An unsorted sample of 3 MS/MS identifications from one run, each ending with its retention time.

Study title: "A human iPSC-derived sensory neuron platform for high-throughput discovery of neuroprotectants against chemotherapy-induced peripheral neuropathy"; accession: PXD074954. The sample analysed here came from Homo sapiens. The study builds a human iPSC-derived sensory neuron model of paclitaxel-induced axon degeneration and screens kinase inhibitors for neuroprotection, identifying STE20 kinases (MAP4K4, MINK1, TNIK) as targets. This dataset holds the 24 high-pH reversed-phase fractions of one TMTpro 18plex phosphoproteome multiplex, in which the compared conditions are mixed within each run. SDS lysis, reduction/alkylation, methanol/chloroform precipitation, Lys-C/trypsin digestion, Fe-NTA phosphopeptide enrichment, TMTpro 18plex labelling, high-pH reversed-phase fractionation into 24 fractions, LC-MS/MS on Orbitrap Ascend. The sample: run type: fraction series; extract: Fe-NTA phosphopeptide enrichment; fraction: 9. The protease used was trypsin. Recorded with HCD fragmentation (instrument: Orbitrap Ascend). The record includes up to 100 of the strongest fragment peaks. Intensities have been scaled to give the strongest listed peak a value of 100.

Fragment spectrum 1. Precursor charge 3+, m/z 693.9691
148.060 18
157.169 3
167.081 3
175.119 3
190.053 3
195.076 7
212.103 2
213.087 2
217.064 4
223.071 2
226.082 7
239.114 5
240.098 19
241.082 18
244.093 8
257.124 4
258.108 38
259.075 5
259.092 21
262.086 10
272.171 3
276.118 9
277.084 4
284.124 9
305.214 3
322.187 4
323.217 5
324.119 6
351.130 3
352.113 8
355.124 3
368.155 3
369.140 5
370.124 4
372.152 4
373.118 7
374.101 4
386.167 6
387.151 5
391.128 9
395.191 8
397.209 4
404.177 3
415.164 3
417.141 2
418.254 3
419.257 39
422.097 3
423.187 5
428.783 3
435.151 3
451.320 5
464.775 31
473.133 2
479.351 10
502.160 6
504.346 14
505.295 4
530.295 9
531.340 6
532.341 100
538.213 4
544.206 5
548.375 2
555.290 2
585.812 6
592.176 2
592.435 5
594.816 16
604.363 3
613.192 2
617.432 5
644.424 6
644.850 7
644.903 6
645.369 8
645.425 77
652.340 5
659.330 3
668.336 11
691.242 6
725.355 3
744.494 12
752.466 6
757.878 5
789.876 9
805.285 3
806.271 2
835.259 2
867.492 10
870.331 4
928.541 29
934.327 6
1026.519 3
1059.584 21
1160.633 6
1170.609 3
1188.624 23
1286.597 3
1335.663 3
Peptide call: (+304.21)-NILVS(+79.97)DMEM(+15.99)NEQQE (prob. 0.99)
Peak identities: 148.06 y1 | 226.08 NE-H2O internal | 244.09 NE internal | 257.12 QQ internal | 258.11 y2-H2O | 259.08 EM(+15.99)-H2O internal | 259.09 y2-NH3 | 262.09 M(+15.99)N internal | 276.12 y2 | 277.08 EM(+15.99) internal | 305.21 whole tag | 372.15 NEQ internal | 373.12 EM(+15.99)N-H2O internal | 386.17 y3-H2O | 387.15 y3-NH3 | 391.13 EM(+15.99)N internal | 404.18 y3 | 419.26 b1 | 504.35 a2 | 532.34 b2 | 617.43 a3 | 645.43 b3 | 744.49 b4 | 928.54 b6-H3PO4 | 1026.52 b6 | 1059.58 b7-H3PO4 | 1188.62 b8-H3PO4 | 1286.60 b8 | 1335.66 b9-H3PO4
tR = 51.5 min

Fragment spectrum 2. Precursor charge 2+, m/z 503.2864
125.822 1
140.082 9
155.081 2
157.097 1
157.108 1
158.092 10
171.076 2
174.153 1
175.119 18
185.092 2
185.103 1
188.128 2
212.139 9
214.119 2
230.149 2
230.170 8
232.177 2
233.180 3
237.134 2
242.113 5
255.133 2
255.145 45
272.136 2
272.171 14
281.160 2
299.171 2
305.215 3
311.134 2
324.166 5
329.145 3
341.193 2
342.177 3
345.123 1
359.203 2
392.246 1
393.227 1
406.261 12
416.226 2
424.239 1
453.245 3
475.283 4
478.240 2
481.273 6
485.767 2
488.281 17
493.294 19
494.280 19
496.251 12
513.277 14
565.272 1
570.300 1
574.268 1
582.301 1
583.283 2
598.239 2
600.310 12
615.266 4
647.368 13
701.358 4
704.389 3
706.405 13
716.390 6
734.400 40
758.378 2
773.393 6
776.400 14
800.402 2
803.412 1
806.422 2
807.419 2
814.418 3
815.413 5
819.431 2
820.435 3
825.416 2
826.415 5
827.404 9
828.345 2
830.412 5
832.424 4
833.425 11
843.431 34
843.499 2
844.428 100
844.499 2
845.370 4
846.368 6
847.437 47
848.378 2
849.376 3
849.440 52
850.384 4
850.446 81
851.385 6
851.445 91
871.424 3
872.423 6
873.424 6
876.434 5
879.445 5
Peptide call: (+304.21)-TSPGSPR (prob. 0.99)
Peak identities: 157.11 y1-H2O | 158.09 y1-NH3 | 175.12 y1 | 242.11 SPG internal | 255.15 y2-NH3 | 272.17 y2 | 305.22 whole tag | 329.15 SPGS internal | 341.19 y3-H2O | 342.18 y3-NH3 | 359.20 y3 | 406.26 b1 | 416.23 y4 | 475.28 b2-H2O | 493.29 b2 | 494.28 precursor-H2O(2+) | 496.25 y5-NH3 | 513.28 y5 | 582.30 y6-H2O | 583.28 y6-NH3 | 600.31 y6 | 647.37 b4 | 706.41 a5 | 716.39 b5-H2O | 734.40 b5
tR = 22.4 min

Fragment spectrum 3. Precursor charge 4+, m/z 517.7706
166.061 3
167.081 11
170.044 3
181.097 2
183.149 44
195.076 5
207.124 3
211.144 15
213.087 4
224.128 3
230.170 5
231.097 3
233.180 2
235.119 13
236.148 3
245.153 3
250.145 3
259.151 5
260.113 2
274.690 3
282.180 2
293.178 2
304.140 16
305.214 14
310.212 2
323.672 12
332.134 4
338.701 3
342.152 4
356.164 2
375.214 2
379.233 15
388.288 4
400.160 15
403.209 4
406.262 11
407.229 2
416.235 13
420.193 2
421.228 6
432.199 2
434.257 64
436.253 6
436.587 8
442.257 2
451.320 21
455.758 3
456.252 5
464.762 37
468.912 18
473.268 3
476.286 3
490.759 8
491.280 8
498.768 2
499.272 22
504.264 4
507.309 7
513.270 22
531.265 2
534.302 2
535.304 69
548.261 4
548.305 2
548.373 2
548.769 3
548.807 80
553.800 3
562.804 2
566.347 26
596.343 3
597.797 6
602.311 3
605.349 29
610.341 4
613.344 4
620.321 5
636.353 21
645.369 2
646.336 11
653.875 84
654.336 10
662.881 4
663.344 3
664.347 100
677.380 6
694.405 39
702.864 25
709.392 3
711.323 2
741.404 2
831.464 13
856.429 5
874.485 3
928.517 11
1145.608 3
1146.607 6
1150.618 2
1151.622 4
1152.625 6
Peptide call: (+304.21)-ETEPLVS(+79.97)PHQDK(+304.21) (prob. 0.99)
Peak identities: 183.15 PL-CO internal | 207.12 PH-CO internal | 211.14 PL internal | 213.09 TE-H2O internal | 231.10 TE internal | 235.12 PH internal | 305.21 whole tag | 310.21 PLV internal | 338.70 y3-H2O(2+) | 406.26 a1 | 407.23 y4-H2O(2+) | 416.24 y4(2+) | 434.26 b1 | 451.32 y1 | 455.76 y5-H2O(2+) | 456.25 y5-NH3(2+) | 464.76 y5(2+) | 468.91 y9(3+) | 499.27 y6-H3PO4(2+) | 507.31 a2 | 513.27 precursor-H2O(4+) | 535.30 b2 | 548.26 y6(2+) | 548.81 y7-H3PO4(2+) | 566.35 y2 | 597.80 y7(2+) | 605.35 y8-H3PO4(2+) | 636.35 a3 | 646.34 b3-H2O | 653.88 y9-H3PO4(2+) | 654.34 y8(2+) | 664.35 b3 | 677.38 y3-NH3 | 694.41 y3 | 702.86 y9(2+) | 711.32 PLVS(+79.97)PH internal | 831.46 y4 | 874.49 b5 | 928.52 y5
tR = 52.4 min